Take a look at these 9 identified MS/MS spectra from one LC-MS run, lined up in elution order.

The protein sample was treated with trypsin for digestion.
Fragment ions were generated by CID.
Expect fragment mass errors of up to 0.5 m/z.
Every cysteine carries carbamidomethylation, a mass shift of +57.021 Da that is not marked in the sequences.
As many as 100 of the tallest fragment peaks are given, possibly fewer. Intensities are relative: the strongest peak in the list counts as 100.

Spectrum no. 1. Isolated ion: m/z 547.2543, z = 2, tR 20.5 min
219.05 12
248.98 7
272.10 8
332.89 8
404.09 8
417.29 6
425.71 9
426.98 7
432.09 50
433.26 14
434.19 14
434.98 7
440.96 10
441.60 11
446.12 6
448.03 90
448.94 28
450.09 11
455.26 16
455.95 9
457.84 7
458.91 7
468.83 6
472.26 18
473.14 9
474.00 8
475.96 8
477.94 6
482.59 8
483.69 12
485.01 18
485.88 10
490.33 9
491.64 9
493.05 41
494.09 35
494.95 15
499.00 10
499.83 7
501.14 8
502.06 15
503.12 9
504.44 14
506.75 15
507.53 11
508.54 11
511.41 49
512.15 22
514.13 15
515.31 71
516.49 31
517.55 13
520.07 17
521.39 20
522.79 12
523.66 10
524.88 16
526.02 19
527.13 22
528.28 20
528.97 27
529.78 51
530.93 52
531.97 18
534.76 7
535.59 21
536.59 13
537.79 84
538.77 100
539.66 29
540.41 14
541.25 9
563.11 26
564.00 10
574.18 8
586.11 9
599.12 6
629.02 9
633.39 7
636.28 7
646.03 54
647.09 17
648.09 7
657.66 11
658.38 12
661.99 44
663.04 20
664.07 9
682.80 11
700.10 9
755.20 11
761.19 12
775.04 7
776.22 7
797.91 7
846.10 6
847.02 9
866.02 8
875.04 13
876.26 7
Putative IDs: {"M(+15.99)ANVVDPGM(+15.99)K": "secure"}
Modifications: oxidation on M1 and oxidation on M9
Calculated monoisotopic mass: 1092.4944 Da
Peaks accounted for:
* 448.03 = y4
* 563.11 = y5 +D
* 661.99 = y6 +V
* 761.19 = y7 +V
* 875.04 = y8 +N
* 219.05 = b2 +M(+15.99)A
* 332.89 = b3 +N
* 432.09 = b4 +V
* 530.93 = b5 +V
* 646.03 = b6 +D
* 629.02 = b6-NH3
* 404.09 = a4
* 537.79 = precursor-H2O^2
* 433.26 = b4 M+1
* 448.94 = y4 M+1
* 531.97 = b5 M+1
* 564.00 = y5 M+1
* 647.09 = b6 M+1
* 663.04 = y6 M+1

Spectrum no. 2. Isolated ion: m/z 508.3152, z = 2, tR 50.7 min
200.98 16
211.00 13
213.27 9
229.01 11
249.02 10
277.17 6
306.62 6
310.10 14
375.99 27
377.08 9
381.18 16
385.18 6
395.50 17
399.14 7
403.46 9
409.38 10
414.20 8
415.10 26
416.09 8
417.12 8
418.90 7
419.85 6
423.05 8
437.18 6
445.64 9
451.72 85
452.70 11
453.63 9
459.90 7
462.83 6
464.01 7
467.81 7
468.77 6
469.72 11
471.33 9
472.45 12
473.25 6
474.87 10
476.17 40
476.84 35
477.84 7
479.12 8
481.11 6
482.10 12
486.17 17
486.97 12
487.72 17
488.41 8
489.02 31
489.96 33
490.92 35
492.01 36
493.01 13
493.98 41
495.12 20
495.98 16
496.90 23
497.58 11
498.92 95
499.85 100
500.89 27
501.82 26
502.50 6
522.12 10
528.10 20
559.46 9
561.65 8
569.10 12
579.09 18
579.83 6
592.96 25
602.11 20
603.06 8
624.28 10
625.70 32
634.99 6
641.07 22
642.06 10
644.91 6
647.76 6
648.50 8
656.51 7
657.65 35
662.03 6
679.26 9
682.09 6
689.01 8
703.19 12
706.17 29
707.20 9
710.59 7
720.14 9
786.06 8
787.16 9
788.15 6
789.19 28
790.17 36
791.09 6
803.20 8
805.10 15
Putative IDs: {"LPVLVLSM(+15.99)K": "secure"}
Modifications: oxidation on M8
Calculated monoisotopic mass: 1014.6147 Da
Peaks accounted for:
* 493.98 = y4
* 592.96 = y5 +V
* 706.17 = y6 +L
* 805.10 = y7 +V
* 451.72 = y8^2 +P
* 211.00 = b2 +LP
* 310.10 = b3 +V
* 423.05 = b4 +L
* 522.12 = b5 +V
* 498.92 = precursor-H2O^2
* 707.20 = y6 M+1

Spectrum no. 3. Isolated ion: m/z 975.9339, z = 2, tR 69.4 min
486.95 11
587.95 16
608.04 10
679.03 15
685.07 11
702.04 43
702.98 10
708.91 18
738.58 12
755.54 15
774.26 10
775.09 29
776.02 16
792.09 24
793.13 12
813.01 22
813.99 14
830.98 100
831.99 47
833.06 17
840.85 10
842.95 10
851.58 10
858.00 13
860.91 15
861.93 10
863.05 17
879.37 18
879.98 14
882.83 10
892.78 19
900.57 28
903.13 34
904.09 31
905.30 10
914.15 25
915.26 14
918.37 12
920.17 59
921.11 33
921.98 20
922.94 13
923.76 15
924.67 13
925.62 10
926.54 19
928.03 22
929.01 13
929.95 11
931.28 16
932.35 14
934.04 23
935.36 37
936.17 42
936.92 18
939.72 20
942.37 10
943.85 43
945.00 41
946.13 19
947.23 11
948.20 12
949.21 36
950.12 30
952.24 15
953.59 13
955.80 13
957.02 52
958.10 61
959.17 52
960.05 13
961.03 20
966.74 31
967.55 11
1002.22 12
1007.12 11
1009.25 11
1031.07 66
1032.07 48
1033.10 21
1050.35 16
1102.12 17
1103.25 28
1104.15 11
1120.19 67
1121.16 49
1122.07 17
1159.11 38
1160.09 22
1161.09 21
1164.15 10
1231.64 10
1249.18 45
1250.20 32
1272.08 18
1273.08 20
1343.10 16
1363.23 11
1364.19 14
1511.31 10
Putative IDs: {"FFANQALQSIENTM(+15.99)M(+15.99)SS": "secure"}
Modifications: oxidation on M14 and oxidation on M15
Calculated monoisotopic mass: 1949.8499 Da
Peaks accounted for:
* 486.95 = y4
* 587.95 = y5 +T
* 702.04 = y6 +N
* 830.98 = y7 +E
* 1031.07 = y9 +SI
* 1159.11 = y10 +Q
* 1272.08 = y11 +L
* 1343.10 = y12 +A
* 608.04 = b5
* 679.03 = b6 +A
* 792.09 = b7 +L
* 920.17 = b8 +Q
* 1007.12 = b9 +S
* 1120.19 = b10 +I
* 1249.18 = b11 +E
* 1363.23 = b12 +N
* 813.01 = y7-H2O
* 775.09 = b7-NH3
* 1103.25 = b10-NH3
* 966.74 = precursor-H2O^2
* 702.98 = y6 M+1
* 776.02 = b7-NH3 M+1
* 793.13 = b7 M+1
* 813.99 = y7-H2O M+1
* 831.99 = y7 M+1
* 921.11 = b8 M+1
* 1032.07 = y9 M+1
* 1104.15 = b10-NH3 M+1
* 1121.16 = b10 M+1
* 1160.09 = y10 M+1
* 1250.20 = b11 M+1

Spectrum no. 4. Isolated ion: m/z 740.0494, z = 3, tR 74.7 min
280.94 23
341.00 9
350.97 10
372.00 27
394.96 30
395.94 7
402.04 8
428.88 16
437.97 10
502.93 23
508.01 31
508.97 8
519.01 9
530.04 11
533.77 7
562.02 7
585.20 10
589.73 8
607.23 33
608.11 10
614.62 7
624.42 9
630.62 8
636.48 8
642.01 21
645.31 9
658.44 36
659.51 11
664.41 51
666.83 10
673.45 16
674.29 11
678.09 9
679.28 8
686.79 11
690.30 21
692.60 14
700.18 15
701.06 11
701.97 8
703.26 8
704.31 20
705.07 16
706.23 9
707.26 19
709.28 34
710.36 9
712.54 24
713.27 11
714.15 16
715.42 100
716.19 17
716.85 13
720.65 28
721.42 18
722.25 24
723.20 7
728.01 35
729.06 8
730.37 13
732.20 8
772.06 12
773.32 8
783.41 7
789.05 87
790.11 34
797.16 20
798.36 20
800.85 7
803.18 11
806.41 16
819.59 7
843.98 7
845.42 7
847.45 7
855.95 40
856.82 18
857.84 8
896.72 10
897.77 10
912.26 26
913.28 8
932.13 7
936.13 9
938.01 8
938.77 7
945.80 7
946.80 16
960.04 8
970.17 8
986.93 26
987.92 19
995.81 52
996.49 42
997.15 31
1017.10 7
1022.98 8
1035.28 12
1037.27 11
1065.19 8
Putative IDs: {"LNPTSEFPPGLEDTLVLTM(+15.99)K": "secure"}
Modifications: oxidation on M19
Calculated monoisotopic mass: 2217.1239 Da
Peaks accounted for:
* 394.96 = y3 +TM(+15.99)K
* 508.01 = y4 +L
* 607.23 = y5 +V
* 936.13 = y8 +DTL
* 1065.19 = y9 +E
* 589.73 = y10^2 +L
* 666.83 = y12^2 +PG
* 715.42 = y13^2 +P
* 896.72 = y16^2 +SEF
* 995.81 = y18^2 +PT
* 642.01 = b6
* 806.41 = b15^2
* 855.95 = b16^2 +V
* 912.26 = b17^2 +L
* 703.26 = y6-NH3
* 789.05 = y14^2 or b7
* 395.94 = y3 M+1
* 508.97 = y4 M+1
* 608.11 = y5 M+1

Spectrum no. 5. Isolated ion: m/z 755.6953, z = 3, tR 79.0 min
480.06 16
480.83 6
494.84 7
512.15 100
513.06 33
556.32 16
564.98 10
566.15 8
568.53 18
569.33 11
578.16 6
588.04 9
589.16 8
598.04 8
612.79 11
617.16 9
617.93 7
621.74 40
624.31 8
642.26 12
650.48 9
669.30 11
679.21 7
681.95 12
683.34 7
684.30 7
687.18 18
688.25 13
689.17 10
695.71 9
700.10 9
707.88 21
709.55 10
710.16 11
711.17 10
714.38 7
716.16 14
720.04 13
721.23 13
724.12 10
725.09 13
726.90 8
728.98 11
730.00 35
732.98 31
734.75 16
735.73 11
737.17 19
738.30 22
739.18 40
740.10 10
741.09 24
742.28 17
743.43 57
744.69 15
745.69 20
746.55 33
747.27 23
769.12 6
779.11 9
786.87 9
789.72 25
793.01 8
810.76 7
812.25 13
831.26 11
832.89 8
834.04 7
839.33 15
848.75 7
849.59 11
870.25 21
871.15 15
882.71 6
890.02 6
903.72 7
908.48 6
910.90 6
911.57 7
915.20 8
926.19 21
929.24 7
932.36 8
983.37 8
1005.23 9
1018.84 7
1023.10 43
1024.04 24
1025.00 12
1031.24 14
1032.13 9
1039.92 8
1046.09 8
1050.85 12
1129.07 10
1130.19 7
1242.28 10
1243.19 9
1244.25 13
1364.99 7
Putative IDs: {"SDAQGEVIESLLPM(+15.99)VDNFER": "secure"}
Modifications: oxidation on M14
Calculated monoisotopic mass: 2264.0631 Da
Peaks accounted for:
* 779.11 = y6
* 926.19 = y7 +M(+15.99)
* 1023.10 = y8 +P
* 512.15 = y8^2
* 732.98 = y12^2
* 789.72 = y13^2 +I
* 839.33 = y14^2 +V
* 903.72 = y15^2 +E
* 932.36 = y16^2 +G
* 588.04 = b6
* 687.18 = b7 +V
* 929.24 = b9 +IE
* 621.74 = b12^2 +SLL
* 743.43 = b14^2 +PM(+15.99)
* 1046.09 = b19^2
* 564.98 = y4 or b11^2
* 1024.04 = y8 M+1

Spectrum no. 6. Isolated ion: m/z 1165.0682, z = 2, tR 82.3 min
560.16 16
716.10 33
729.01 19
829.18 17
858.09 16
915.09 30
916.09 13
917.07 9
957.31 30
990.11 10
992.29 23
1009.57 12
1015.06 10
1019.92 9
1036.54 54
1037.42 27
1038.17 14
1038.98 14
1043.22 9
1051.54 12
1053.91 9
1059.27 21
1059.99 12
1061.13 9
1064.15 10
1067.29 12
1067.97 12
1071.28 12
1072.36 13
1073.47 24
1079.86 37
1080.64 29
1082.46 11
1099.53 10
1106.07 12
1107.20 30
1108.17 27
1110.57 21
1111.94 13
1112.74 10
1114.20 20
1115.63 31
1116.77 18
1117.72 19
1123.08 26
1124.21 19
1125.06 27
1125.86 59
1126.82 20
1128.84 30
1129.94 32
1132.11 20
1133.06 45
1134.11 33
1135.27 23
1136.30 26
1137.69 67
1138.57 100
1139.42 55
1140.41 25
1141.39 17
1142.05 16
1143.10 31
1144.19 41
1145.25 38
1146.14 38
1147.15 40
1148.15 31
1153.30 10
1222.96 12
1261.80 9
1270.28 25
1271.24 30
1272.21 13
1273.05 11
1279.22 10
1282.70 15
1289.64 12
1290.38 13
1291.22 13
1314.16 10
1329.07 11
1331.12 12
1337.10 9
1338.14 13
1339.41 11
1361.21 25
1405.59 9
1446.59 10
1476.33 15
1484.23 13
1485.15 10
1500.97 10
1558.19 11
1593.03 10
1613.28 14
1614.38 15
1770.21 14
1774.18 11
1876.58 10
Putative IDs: {"GISPVFDEDVYDYLGVENAVK": "probable"}
Modifications: none
Calculated monoisotopic mass: 2328.1162 Da
Peaks accounted for:
* 560.16 = y5
* 829.18 = y8 +LGV
* 992.29 = y9 +Y
* 1107.20 = y10 +D
* 1270.28 = y11 +Y
* 1036.54 = y18^2
* 1079.86 = y19^2 +S
* 1136.30 = y20^2 +I
* 1059.27 = b10
* 716.10 = y7 or b7

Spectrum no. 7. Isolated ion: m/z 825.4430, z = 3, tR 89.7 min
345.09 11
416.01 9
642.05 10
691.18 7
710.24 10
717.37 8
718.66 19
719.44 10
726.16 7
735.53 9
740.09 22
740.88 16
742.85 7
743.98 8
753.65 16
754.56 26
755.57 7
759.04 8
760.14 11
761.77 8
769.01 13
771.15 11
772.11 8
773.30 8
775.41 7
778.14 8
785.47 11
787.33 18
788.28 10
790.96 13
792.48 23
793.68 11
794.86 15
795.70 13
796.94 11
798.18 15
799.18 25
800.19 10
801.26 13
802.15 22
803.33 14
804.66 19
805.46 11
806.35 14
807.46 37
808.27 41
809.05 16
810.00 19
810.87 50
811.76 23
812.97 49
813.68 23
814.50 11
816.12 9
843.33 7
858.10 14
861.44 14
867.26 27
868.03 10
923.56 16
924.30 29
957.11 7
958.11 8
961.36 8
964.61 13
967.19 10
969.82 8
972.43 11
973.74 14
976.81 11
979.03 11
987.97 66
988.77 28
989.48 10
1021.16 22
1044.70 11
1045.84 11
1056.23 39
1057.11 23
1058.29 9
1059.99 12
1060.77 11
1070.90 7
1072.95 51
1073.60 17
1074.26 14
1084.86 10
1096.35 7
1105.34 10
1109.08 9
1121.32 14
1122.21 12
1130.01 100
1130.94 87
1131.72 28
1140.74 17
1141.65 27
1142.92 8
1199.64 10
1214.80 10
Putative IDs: {"SQNGIQLLLAAEQEAQHIVNAAR": "probable"}
Modifications: none
Calculated monoisotopic mass: 2473.3037 Da
Peaks accounted for:
* 754.56 = y14^2
* 810.87 = y15^2 +L
* 924.30 = y17^2 +LL
* 987.97 = y18^2 +Q
* 1044.70 = y19^2 +I
* 1072.95 = y20^2 +G
* 1130.01 = y21^2 +N

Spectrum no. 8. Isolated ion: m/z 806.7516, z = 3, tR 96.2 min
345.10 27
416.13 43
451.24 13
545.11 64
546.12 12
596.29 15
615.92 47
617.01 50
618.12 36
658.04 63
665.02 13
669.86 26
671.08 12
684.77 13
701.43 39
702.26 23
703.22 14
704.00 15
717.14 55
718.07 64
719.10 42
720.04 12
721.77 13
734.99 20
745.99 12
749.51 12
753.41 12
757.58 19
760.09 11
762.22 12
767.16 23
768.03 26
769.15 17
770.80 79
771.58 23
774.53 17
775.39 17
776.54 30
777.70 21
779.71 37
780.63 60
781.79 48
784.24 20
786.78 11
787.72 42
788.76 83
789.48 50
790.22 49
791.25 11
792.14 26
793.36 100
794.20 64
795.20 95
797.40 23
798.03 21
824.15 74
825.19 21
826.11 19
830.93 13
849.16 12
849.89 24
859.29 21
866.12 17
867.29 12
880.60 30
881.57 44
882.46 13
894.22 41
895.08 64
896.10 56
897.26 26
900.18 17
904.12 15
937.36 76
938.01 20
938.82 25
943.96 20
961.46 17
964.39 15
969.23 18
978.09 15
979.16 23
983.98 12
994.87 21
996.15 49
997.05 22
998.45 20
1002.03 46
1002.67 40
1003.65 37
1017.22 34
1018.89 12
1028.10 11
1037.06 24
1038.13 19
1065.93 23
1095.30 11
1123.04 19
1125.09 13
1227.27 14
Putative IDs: {"WADSPISM(+15.99)LPIYQELIEAGLR": "probable"}
Modifications: oxidation on M8
Calculated monoisotopic mass: 2417.2301 Da
Peaks accounted for:
* 345.10 = y3 +GLR
* 416.13 = y4 +A
* 545.11 = y5 +E
* 658.04 = y6 +I
* 900.18 = y8 +EL
* 596.29 = y10^2 +YQ
* 701.43 = y12^2 +PI
* 904.12 = b8
* 1017.22 = b9 +L
* 824.15 = b14^2
* 880.60 = b15^2 +L
* 937.36 = b16^2 +I
* 1002.03 = b17^2 +E
* 1065.93 = b19^2 +AG
* 546.12 = y5 M+1

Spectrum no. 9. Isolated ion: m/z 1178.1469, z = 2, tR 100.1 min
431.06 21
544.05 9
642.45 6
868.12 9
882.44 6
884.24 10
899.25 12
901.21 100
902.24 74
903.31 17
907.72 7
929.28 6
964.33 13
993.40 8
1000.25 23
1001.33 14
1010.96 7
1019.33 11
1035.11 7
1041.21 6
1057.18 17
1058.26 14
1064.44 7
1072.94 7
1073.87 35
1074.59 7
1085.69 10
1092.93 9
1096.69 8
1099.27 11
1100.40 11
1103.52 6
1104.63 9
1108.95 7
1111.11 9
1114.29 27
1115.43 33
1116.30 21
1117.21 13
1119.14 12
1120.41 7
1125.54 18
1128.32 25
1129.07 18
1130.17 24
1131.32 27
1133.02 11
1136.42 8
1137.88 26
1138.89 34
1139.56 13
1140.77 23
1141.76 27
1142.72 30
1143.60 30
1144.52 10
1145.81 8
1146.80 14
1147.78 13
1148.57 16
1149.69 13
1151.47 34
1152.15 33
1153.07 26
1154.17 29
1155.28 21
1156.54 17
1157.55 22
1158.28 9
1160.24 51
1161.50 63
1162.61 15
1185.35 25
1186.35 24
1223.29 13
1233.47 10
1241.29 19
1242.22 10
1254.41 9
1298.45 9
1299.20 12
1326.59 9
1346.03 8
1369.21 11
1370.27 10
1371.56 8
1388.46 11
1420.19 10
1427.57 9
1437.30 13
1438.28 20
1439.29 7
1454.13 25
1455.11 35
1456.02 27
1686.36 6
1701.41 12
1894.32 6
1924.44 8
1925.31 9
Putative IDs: {"ELDALLSDEALANVPFLILGNK": "secure"}
Modifications: none
Calculated monoisotopic mass: 2354.2733 Da
Peaks accounted for:
* 431.06 = y4
* 544.05 = y5 +I
* 901.21 = y8 +PFL
* 1000.25 = y9 +V
* 1114.29 = y10 +N
* 1185.35 = y11 +A
* 1298.45 = y12 +L
* 907.72 = y17^2
* 1057.18 = b10
* 1241.29 = b12 +LA
* 884.24 = y8-NH3
* 1223.29 = b12-H2O
* 902.24 = y8 M+1
* 1001.33 = y9 M+1
* 1058.26 = b10 M+1
* 1242.22 = b12 M+1